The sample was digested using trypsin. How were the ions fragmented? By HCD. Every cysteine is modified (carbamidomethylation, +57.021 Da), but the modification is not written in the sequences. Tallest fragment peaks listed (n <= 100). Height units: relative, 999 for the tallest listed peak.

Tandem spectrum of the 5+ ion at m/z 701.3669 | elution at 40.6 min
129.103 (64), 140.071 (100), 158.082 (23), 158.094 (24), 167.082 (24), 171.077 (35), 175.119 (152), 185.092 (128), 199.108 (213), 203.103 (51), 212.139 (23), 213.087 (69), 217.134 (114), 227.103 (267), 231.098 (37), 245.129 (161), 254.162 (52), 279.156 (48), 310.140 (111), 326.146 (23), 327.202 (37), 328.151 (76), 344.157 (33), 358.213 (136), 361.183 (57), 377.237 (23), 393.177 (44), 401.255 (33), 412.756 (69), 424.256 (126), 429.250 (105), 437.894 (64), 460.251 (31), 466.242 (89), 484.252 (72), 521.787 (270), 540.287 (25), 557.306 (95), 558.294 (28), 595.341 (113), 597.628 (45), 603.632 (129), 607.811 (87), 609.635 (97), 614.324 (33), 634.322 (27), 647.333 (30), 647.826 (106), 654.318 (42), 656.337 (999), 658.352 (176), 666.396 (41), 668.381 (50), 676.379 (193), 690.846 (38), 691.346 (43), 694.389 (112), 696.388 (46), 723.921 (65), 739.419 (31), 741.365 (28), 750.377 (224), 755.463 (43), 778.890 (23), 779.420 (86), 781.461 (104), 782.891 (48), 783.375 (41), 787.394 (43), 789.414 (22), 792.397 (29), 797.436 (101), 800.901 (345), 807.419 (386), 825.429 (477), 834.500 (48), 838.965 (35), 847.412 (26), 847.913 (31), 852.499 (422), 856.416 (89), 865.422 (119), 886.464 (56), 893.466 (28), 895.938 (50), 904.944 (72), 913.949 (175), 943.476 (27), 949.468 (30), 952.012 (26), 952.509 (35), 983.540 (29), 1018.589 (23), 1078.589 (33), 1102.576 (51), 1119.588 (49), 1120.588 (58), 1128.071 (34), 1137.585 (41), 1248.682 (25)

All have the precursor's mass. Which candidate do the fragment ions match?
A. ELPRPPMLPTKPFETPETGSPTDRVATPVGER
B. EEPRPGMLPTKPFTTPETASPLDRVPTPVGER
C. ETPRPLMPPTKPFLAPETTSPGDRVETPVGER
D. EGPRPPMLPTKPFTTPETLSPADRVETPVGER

Option C. Totals of matched b and y ions: 6 for A, 8 for B, 29 for C and 10 for D.

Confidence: firm
Peak labels:
158.094	y1-NH3
167.082	int. SP-H2O
175.119	y1
185.092	int. SP
199.108	int. TP
203.103	a2
213.087	b2-H2O
217.134	int. PF-CO
227.103	int. PE
231.098	b2
245.129	int. PF
254.162	int. PR
279.156	y5++
310.140	b3-H2O
327.202	int. PTK
328.151	b3
344.157	y3-NH3
358.213	int. PFL
361.183	y3
424.256	int. PPTK
429.250	int. PFLA
437.894	y12+++
460.251	y4
466.242	b4-H2O
484.252	b4
521.787	y9++
557.306	y5
595.341	int. PRPLM
607.811	y11++
609.635	y17+++
647.333	y12-H2O++
647.826	y12-NH3++
654.318	int. PGDRVE
656.337	y12++
658.352	y6
666.396	a6
668.381	int. PPTKPF
676.379	b6-H2O
690.846	y13-H2O++
691.346	y13-NH3++
694.389	b6
741.365	y14-H2O++
750.377	y14++
787.394	y7
797.436	a7
800.901	y15++
807.419	b7-H2O
825.429	b7
838.965	b15++
856.416	y16-H2O++
865.422	y16++
886.464	y8
893.466	y25+++
904.944	y17-H2O++
913.949	y17++
949.468	y18++
952.012	b17++
952.509	b17++ M+1
1102.576	b10-H2O
1120.588	b10
1128.071	y21++
1248.682	b11